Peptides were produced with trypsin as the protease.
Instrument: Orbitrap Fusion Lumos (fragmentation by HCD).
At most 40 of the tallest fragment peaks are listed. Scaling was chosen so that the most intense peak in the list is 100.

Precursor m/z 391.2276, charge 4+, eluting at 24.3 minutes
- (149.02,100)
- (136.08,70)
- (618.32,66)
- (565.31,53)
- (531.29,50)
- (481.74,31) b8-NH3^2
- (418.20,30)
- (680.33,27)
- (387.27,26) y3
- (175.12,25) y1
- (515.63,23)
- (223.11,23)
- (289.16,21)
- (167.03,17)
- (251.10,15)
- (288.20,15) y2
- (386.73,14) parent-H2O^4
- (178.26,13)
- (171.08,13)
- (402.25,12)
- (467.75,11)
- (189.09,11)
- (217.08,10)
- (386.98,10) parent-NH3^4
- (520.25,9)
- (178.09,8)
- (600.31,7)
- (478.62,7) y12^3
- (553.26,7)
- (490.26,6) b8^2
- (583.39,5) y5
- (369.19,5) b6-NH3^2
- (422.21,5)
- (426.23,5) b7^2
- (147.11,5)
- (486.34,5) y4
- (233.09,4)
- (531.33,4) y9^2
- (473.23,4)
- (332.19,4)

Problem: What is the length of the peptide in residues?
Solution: 13 residues long.

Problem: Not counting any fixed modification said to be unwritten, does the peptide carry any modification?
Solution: No, there is none to report.

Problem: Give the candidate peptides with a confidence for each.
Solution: QSERPRPQPVVLR [0.99]